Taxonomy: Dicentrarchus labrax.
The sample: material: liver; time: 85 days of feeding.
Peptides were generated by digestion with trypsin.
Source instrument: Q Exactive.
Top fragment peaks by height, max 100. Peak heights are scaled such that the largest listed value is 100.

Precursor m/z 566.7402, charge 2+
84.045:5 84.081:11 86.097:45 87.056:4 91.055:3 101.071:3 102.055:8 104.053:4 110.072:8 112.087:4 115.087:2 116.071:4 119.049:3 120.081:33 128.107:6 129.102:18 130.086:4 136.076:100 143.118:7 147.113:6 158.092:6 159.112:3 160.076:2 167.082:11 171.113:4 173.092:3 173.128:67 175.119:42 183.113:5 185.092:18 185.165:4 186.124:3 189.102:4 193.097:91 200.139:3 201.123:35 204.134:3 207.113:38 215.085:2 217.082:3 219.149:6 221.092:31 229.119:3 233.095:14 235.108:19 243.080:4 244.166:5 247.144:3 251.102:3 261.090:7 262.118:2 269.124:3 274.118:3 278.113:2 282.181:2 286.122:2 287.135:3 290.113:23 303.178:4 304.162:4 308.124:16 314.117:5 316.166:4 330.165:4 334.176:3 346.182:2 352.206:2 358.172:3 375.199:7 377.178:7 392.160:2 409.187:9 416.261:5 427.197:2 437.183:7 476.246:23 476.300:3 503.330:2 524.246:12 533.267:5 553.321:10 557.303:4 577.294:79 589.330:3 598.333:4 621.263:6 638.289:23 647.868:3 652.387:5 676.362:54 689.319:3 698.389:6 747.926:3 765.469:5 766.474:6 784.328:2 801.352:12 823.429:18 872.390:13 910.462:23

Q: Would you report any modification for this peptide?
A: None to report.

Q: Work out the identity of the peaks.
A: 175.12: y1 +R; 377.18: y3 +SD; 524.25: y4 +F; 638.29: y5 +N; 801.35: y6 +Y; 872.39: y7 +A; 261.09: b2 +EM; 158.09: y1-NH3; 621.26: y5-NH3; 784.33: y6-NH3; 243.08: b2-H2O; 314.12: b3-H2O; 102.06: a1; 233.10: a2; 84.05: imm. E-H2O; 87.06: imm. N; 104.05: imm. M; 112.09: imm. R-NH3; 120.08: imm. F; 136.08: imm. Y

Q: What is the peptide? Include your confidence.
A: EMAYNFSDR
Estimated confidence: secure
Further peaks fit a co-eluting peptide: GYSFVTTAER/2 at m/z 565.78, with 221.09: b2; 304.16: y2; 308.12: b3; 375.20: y3; 476.25: y4; 577.29: y5; 676.36: y6; 823.43: y7; 910.46: y8